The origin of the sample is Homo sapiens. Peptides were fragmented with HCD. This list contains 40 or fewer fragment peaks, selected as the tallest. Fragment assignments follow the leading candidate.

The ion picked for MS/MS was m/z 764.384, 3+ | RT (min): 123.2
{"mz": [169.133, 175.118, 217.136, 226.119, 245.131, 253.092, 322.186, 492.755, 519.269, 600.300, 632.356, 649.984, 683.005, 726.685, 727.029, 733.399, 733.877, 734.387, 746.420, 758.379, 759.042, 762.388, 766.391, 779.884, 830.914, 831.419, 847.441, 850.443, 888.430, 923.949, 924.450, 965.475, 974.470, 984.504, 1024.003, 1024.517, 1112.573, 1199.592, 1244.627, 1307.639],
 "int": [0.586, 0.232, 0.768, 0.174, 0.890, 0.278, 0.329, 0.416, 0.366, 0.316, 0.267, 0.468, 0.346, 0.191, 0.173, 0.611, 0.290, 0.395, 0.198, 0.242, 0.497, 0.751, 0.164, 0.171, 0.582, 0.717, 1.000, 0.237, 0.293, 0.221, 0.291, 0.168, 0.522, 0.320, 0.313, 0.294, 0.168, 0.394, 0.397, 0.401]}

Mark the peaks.
175.12 y1 +R, 519.27 y4 +IC(+57.02)A, 632.36 y5 +I, 733.40 y6 +T, 847.44 y7 +N, 984.50 y8 +H, 492.76 y8^2, 1112.57 y10 +GA, 1199.59 y11 +S, 600.30 y11^2, 733.88 y14^2 +PAV, 762.39 y15^2 +G, 830.91 y16^2 +H, 888.43 y17^2 +D, 923.95 y18^2 +A, 974.47 y19^2 +T, 649.98 y19^3, 1024.00 y20^2 +V, 683.01 y20^3, 726.69 y21^3 +M, 245.13 b2 +LM, 1307.64 b14, 965.48 y19-H2O^2, 217.14 a2, 758.38 precursor-H2O^3, 226.12 internal-GPA, 253.09 internal-DH, 831.42 y16^2 isotope, 924.45 y18^2 isotope

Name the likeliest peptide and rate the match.
LMVTADHGPAVSGAHNTIIC(+57.02)AR
ID confidence: 99%